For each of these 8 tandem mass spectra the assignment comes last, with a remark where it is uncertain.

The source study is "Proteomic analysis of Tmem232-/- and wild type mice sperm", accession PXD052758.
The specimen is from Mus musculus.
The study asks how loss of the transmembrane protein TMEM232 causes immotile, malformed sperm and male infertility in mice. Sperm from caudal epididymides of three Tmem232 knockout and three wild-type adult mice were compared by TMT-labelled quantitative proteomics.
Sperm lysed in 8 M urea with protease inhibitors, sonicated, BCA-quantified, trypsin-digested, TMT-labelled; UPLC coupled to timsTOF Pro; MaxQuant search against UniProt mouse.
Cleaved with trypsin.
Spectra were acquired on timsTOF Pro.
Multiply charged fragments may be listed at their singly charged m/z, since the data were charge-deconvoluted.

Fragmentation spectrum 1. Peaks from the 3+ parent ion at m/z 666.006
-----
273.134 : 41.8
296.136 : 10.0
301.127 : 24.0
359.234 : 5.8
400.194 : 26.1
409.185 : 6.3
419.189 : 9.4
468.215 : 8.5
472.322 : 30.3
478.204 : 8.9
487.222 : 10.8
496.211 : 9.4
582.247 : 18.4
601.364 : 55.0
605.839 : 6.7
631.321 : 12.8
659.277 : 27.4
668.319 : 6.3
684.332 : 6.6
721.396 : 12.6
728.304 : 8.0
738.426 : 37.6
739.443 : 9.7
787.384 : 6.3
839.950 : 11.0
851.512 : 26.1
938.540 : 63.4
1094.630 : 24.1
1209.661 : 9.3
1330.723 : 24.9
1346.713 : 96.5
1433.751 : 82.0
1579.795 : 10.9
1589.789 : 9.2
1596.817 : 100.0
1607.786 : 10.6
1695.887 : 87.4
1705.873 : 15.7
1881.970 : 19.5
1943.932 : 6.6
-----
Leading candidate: NWVYSHDGVSLHELLAR
Assignment confidence: 99%
Not ruled out: nothing close
Peak assignments:
-----
273.134 : 41.8 (a2)
296.136 : 10.0 (?)
301.127 : 24.0 (b2)
359.234 : 5.8 (y3)
400.194 : 26.1 (b3)
409.185 : 6.3 (int HDGV)
419.189 : 9.4 (?)
468.215 : 8.5 (?)
472.322 : 30.3 (y4)
478.204 : 8.9 (?)
487.222 : 10.8 (?)
496.211 : 9.4 (?)
582.247 : 18.4 (?)
601.364 : 55.0 (y5)
605.839 : 6.7 (?)
631.321 : 12.8 (?)
659.277 : 27.4 (?)
668.319 : 6.3 (?)
684.332 : 6.6 (?)
721.396 : 12.6 (y6-NH3)
728.304 : 8.0 (?)
738.426 : 37.6 (y6)
739.443 : 9.7 (?)
787.384 : 6.3 (?)
839.950 : 11.0 (?)
851.512 : 26.1 (y7)
938.540 : 63.4 (y8)
1094.630 : 24.1 (y10)
1209.661 : 9.3 (y11)
1330.723 : 24.9 (?)
1346.713 : 96.5 (y12)
1433.751 : 82.0 (y13)
1579.795 : 10.9 (y14-NH3)
1589.789 : 9.2 (?)
1596.817 : 100.0 (y14)
1607.786 : 10.6 (?)
1695.887 : 87.4 (y15)
1705.873 : 15.7 (?)
1881.970 : 19.5 (y16)
1943.932 : 6.6 (?)
-----

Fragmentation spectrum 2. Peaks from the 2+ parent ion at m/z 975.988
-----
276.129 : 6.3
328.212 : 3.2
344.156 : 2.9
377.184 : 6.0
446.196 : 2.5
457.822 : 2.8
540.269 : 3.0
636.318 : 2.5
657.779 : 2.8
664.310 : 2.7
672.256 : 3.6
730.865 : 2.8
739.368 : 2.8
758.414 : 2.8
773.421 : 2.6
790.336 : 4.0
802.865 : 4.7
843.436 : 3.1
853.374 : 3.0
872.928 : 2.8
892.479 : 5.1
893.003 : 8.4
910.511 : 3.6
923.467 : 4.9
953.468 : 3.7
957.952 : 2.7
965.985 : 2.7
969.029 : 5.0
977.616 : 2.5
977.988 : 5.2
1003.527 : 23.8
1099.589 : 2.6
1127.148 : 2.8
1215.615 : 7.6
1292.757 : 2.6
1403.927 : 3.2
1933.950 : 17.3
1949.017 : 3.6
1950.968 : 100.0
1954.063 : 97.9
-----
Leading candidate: FQTNQESLPVAQTLC[Carbamidomethyl]SK
Assignment confidence: 90%
Not ruled out: nothing close
Peak assignments:
-----
276.129 : 6.3 (b2)
328.212 : 3.2 (?)
344.156 : 2.9 (?)
377.184 : 6.0 (b3)
446.196 : 2.5 (?)
457.822 : 2.8 (?)
540.269 : 3.0 (?)
636.318 : 2.5 (?)
657.779 : 2.8 (?)
664.310 : 2.7 (?)
672.256 : 3.6 (?)
730.865 : 2.8 (y13^2+)
739.368 : 2.8 (?)
758.414 : 2.8 (?)
773.421 : 2.6 (?)
790.336 : 4.0 (?)
802.865 : 4.7 (?)
843.436 : 3.1 (?)
853.374 : 3.0 (?)
872.928 : 2.8 (?)
892.479 : 5.1 (?)
893.003 : 8.4 (?)
910.511 : 3.6 (?)
923.467 : 4.9 (?)
953.468 : 3.7 (?)
957.952 : 2.7 (?)
965.985 : 2.7 (?)
969.029 : 5.0 (?)
977.616 : 2.5 (?)
977.988 : 5.2 (?)
1003.527 : 23.8 (y9)
1099.589 : 2.6 (y10-NH3)
1127.148 : 2.8 (?)
1215.615 : 7.6 (b11)
1292.757 : 2.6 (?)
1403.927 : 3.2 (?)
1933.950 : 17.3 (?)
1949.017 : 3.6 (?)
1950.968 : 100.0 (precursor)
1954.063 : 97.9 (?)
-----

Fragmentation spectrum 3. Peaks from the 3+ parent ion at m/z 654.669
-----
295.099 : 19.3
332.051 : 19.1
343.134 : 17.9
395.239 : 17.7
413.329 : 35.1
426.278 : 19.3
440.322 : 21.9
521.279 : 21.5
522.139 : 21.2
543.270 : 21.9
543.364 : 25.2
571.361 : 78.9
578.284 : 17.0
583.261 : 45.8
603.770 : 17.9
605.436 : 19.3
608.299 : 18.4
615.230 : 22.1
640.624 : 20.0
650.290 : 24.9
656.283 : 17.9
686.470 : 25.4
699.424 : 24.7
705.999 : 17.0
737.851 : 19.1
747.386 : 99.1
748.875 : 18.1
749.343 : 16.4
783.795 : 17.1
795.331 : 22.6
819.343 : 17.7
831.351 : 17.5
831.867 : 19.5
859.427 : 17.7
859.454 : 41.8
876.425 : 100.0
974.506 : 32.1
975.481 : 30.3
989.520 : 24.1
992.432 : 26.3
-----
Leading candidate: KVVLMQC[Carbamidomethyl]NIESVEEGVK
Assignment confidence: 90%
Not ruled out: nothing close
Peak assignments:
-----
295.099 : 19.3 (?)
332.051 : 19.1 (?)
343.134 : 17.9 (?)
395.239 : 17.7 (?)
413.329 : 35.1 (?)
426.278 : 19.3 (?)
440.322 : 21.9 (b4)
521.279 : 21.5 (?)
522.139 : 21.2 (?)
543.270 : 21.9 (y5-H2O)
543.364 : 25.2 (a5)
571.361 : 78.9 (b5)
578.284 : 17.0 (?)
583.261 : 45.8 (?)
603.770 : 17.9 (?)
605.436 : 19.3 (?)
608.299 : 18.4 (?)
615.230 : 22.1 (?)
640.624 : 20.0 (?)
650.290 : 24.9 (?)
656.283 : 17.9 (?)
686.470 : 25.4 (?)
699.424 : 24.7 (b6)
705.999 : 17.0 (?)
737.851 : 19.1 (?)
747.386 : 99.1 (y7)
748.875 : 18.1 (?)
749.343 : 16.4 (?)
783.795 : 17.1 (?)
795.331 : 22.6 (?)
819.343 : 17.7 (?)
831.351 : 17.5 (?)
831.867 : 19.5 (?)
859.427 : 17.7 (?)
859.454 : 41.8 (b7)
876.425 : 100.0 (y8)
974.506 : 32.1 (?)
975.481 : 30.3 (?)
989.520 : 24.1 (y9)
992.432 : 26.3 (?)
-----

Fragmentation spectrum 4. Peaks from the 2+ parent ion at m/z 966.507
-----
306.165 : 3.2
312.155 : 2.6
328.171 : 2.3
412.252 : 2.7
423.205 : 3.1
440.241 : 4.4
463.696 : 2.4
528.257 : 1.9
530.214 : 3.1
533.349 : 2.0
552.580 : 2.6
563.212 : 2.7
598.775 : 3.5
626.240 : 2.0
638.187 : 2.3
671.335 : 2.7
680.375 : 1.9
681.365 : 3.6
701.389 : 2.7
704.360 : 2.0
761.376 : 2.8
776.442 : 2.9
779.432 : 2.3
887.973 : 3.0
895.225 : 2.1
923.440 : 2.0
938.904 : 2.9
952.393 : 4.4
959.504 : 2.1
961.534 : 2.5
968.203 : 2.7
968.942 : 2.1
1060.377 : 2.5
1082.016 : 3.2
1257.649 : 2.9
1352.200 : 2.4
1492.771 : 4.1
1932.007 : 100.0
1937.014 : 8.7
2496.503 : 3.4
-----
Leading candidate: KDPVPDLMAWVSSFAIR
Assignment confidence: 60%
Not ruled out: nothing close
Peak assignments:
-----
306.165 : 3.2 (?)
312.155 : 2.6 (?)
328.171 : 2.3 (?)
412.252 : 2.7 (?)
423.205 : 3.1 (?)
440.241 : 4.4 (?)
463.696 : 2.4 (?)
528.257 : 1.9 (?)
530.214 : 3.1 (?)
533.349 : 2.0 (?)
552.580 : 2.6 (?)
563.212 : 2.7 (?)
598.775 : 3.5 (?)
626.240 : 2.0 (?)
638.187 : 2.3 (?)
671.335 : 2.7 (?)
680.375 : 1.9 (y6)
681.365 : 3.6 (?)
701.389 : 2.7 (?)
704.360 : 2.0 (?)
761.376 : 2.8 (?)
776.442 : 2.9 (?)
779.432 : 2.3 (y7)
887.973 : 3.0 (?)
895.225 : 2.1 (?)
923.440 : 2.0 (?)
938.904 : 2.9 (?)
952.393 : 4.4 (?)
959.504 : 2.1 (?)
961.534 : 2.5 (?)
968.203 : 2.7 (?)
968.942 : 2.1 (?)
1060.377 : 2.5 (?)
1082.016 : 3.2 (?)
1257.649 : 2.9 (?)
1352.200 : 2.4 (?)
1492.771 : 4.1 (y13)
1932.007 : 100.0 (precursor)
1937.014 : 8.7 (?)
2496.503 : 3.4 (?)
-----

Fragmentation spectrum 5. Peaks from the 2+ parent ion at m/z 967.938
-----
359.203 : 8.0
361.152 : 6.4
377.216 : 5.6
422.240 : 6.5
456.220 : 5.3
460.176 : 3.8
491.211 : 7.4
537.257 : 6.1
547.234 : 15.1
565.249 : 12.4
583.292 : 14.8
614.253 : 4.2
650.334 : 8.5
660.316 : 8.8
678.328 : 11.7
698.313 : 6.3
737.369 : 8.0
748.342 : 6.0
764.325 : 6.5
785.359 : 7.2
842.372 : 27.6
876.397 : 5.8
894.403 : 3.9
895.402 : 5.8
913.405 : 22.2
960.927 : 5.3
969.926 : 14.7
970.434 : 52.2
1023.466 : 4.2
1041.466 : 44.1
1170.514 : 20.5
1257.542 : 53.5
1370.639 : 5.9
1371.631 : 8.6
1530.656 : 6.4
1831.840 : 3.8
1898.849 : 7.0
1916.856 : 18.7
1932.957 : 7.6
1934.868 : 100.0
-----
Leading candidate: LGSFC[Carbamidomethyl]LSEAGAGSDSFAMK
Assignment confidence: 99%
Not ruled out: nothing close
Peak assignments:
-----
359.203 : 8.0 (?)
361.152 : 6.4 (int C[Carbamidomethyl]LS)
377.216 : 5.6 (?)
422.240 : 6.5 (?)
456.220 : 5.3 (?)
460.176 : 3.8 (?)
491.211 : 7.4 (?)
537.257 : 6.1 (?)
547.234 : 15.1 (b5-H2O)
565.249 : 12.4 (b5)
583.292 : 14.8 (y5)
614.253 : 4.2 (?)
650.334 : 8.5 (a6)
660.316 : 8.8 (b6-H2O)
678.328 : 11.7 (b6)
698.313 : 6.3 (y6)
737.369 : 8.0 (?)
748.342 : 6.0 (?)
764.325 : 6.5 (?)
785.359 : 7.2 (y7)
842.372 : 27.6 (y8)
876.397 : 5.8 (b8-H2O)
894.403 : 3.9 (b8)
895.402 : 5.8 (y9-H2O)
913.405 : 22.2 (y9)
960.927 : 5.3 (?)
969.926 : 14.7 (?)
970.434 : 52.2 (y10)
1023.466 : 4.2 (y11-H2O)
1041.466 : 44.1 (y11)
1170.514 : 20.5 (y12)
1257.542 : 53.5 (y13)
1370.639 : 5.9 (y14)
1371.631 : 8.6 (?)
1530.656 : 6.4 (y15)
1831.840 : 3.8 (?)
1898.849 : 7.0 (?)
1916.856 : 18.7 (?)
1932.957 : 7.6 (?)
1934.868 : 100.0 (precursor)
-----

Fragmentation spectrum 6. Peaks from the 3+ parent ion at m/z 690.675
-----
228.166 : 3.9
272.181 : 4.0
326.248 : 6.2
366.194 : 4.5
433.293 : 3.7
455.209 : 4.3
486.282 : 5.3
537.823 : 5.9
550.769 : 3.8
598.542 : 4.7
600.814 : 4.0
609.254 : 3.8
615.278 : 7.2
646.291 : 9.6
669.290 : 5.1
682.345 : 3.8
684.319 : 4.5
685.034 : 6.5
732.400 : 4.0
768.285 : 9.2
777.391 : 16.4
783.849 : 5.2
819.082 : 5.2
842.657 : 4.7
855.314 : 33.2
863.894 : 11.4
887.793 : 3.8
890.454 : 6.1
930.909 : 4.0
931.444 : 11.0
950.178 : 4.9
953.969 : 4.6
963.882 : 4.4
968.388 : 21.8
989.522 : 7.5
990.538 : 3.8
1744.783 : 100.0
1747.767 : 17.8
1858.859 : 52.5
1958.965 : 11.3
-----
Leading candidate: IVIPAHQTEILSC[Carbamidomethyl]DWC[Carbamidomethyl]K
Assignment confidence: 90%
Not ruled out: nothing close
Peak assignments:
-----
228.166 : 3.9 (?)
272.181 : 4.0 (?)
326.248 : 6.2 (b3)
366.194 : 4.5 (?)
433.293 : 3.7 (?)
455.209 : 4.3 (?)
486.282 : 5.3 (?)
537.823 : 5.9 (?)
550.769 : 3.8 (?)
598.542 : 4.7 (?)
600.814 : 4.0 (?)
609.254 : 3.8 (?)
615.278 : 7.2 (?)
646.291 : 9.6 (?)
669.290 : 5.1 (?)
682.345 : 3.8 (?)
684.319 : 4.5 (?)
685.034 : 6.5 (?)
732.400 : 4.0 (?)
768.285 : 9.2 (y5)
777.391 : 16.4 (?)
783.849 : 5.2 (?)
819.082 : 5.2 (?)
842.657 : 4.7 (?)
855.314 : 33.2 (y6)
863.894 : 11.4 (y14-H2O^2+)
887.793 : 3.8 (?)
890.454 : 6.1 (?)
930.909 : 4.0 (?)
931.444 : 11.0 (?)
950.178 : 4.9 (?)
953.969 : 4.6 (?)
963.882 : 4.4 (?)
968.388 : 21.8 (y7)
989.522 : 7.5 (b9)
990.538 : 3.8 (?)
1744.783 : 100.0 (y14)
1747.767 : 17.8 (?)
1858.859 : 52.5 (?)
1958.965 : 11.3 (?)
-----

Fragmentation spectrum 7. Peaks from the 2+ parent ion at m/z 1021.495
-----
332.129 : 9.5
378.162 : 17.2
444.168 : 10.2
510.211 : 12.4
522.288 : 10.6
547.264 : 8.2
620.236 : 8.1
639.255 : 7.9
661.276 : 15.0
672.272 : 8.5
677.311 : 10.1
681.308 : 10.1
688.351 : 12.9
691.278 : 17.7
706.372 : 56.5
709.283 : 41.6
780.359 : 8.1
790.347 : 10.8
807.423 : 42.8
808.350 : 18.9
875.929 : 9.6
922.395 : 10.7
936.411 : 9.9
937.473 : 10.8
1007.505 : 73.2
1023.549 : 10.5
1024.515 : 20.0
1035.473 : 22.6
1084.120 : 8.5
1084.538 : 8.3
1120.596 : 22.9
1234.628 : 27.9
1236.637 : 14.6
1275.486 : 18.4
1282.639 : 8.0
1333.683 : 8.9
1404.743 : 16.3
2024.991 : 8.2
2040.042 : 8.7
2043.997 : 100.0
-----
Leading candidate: FTEMEAVNIAETPSDLFK
Assignment confidence: 99%
Not ruled out: nothing close
Peak assignments:
-----
332.129 : 9.5 (?)
378.162 : 17.2 (b3)
444.168 : 10.2 (?)
510.211 : 12.4 (?)
522.288 : 10.6 (y4)
547.264 : 8.2 (?)
620.236 : 8.1 (b5-H2O)
639.255 : 7.9 (?)
661.276 : 15.0 (?)
672.272 : 8.5 (?)
677.311 : 10.1 (?)
681.308 : 10.1 (?)
688.351 : 12.9 (?)
691.278 : 17.7 (b6-H2O)
706.372 : 56.5 (y6)
709.283 : 41.6 (b6)
780.359 : 8.1 (a7)
790.347 : 10.8 (b7-H2O)
807.423 : 42.8 (y7)
808.350 : 18.9 (b7)
875.929 : 9.6 (?)
922.395 : 10.7 (b8)
936.411 : 9.9 (?)
937.473 : 10.8 (?)
1007.505 : 73.2 (y9)
1023.549 : 10.5 (?)
1024.515 : 20.0 (?)
1035.473 : 22.6 (b9)
1084.120 : 8.5 (?)
1084.538 : 8.3 (?)
1120.596 : 22.9 (y10)
1234.628 : 27.9 (y11)
1236.637 : 14.6 (?)
1275.486 : 18.4 (?)
1282.639 : 8.0 (?)
1333.683 : 8.9 (y12)
1404.743 : 16.3 (y13)
2024.991 : 8.2 (?)
2040.042 : 8.7 (?)
2043.997 : 100.0 (?)
-----

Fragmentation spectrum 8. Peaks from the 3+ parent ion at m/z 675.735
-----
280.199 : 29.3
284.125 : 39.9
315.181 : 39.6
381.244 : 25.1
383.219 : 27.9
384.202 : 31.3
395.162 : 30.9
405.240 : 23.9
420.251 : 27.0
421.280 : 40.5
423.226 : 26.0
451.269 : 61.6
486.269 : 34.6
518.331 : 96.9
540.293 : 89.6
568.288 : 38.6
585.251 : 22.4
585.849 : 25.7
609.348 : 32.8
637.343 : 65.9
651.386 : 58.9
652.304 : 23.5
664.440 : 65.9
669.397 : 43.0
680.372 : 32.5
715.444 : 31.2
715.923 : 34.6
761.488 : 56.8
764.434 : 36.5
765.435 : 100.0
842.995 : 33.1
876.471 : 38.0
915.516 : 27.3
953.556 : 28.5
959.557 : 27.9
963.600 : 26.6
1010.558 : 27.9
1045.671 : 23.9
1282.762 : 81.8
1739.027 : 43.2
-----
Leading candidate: VVDSVPKPQWKPPPIIPK
Assignment confidence: 60%
Not ruled out: nothing close
Peak assignments:
-----
280.199 : 29.3 (?)
284.125 : 39.9 (?)
315.181 : 39.6 (?)
381.244 : 25.1 (y7^2+)
383.219 : 27.9 (?)
384.202 : 31.3 (?)
395.162 : 30.9 (?)
405.240 : 23.9 (?)
420.251 : 27.0 (?)
421.280 : 40.5 (?)
423.226 : 26.0 (?)
451.269 : 61.6 (?)
486.269 : 34.6 (?)
518.331 : 96.9 (?)
540.293 : 89.6 (?)
568.288 : 38.6 (?)
585.251 : 22.4 (?)
585.849 : 25.7 (?)
609.348 : 32.8 (?)
637.343 : 65.9 (?)
651.386 : 58.9 (?)
652.304 : 23.5 (?)
664.440 : 65.9 (y6)
669.397 : 43.0 (?)
680.372 : 32.5 (?)
715.444 : 31.2 (?)
715.923 : 34.6 (?)
761.488 : 56.8 (y7)
764.434 : 36.5 (?)
765.435 : 100.0 (?)
842.995 : 33.1 (?)
876.471 : 38.0 (?)
915.516 : 27.3 (?)
953.556 : 28.5 (?)
959.557 : 27.9 (?)
963.600 : 26.6 (?)
1010.558 : 27.9 (?)
1045.671 : 23.9 (?)
1282.762 : 81.8 (?)
1739.027 : 43.2 (?)
-----